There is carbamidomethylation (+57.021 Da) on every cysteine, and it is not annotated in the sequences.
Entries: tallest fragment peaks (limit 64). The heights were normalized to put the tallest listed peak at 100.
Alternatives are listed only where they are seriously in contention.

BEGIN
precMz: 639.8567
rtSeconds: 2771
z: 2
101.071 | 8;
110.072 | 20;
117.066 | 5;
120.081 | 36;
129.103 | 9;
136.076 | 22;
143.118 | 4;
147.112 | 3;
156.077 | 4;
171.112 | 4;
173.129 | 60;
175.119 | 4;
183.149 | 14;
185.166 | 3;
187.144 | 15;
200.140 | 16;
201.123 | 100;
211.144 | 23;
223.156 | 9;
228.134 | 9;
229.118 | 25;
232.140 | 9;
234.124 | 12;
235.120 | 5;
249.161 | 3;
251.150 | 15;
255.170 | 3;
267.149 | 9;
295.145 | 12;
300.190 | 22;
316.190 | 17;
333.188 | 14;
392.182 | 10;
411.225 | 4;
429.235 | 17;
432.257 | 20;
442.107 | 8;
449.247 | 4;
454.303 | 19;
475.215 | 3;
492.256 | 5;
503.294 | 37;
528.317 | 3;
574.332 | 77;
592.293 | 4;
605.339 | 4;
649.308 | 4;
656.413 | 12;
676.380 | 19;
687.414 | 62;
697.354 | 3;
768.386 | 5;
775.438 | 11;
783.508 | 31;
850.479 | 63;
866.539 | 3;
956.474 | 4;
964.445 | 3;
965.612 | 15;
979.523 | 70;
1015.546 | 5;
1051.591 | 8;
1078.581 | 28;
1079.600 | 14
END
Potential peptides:
* SLVEYLAAVTGR [0.99]
Modified residues: none
Precursor mass error: +0.7 ppm
Intensity explained: 60%
Protein: Midasin (MDN1, Q9NU22)
Position in protein: 337-348
Protein's organism: Homo sapiens
Measured neutral mass: 1277.699 Da
Stretches of unproven order: S1-L2
Fragment matches: 201.123 -> b2, 574.332 -> y6, 979.523 -> y9, 850.479 -> y8, 687.414 -> y7, 173.129 -> a2, 503.294 -> y5, 1078.581 -> y10, 229.118 -> internal-VE, 136.076 -> Y immonium, 300.190 -> b3, 432.257 -> y4, 429.235 -> b4, 333.188 -> y3, 392.182 -> internal-VEY, 232.140 -> y2, 411.225 -> b4-H2O, 175.119 -> y1, 171.112 -> internal-AV, 592.293 -> b5, 143.118 -> internal-AV-CO

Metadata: Sample from Homo sapiens. The sample: run type: fraction series; strain: Hep3B; material: cells; health: hepatocellular carcinoma; method: Q Exactive, data-dependent LC-MS/MS; fraction: fraction 19. Frag. method: HCD.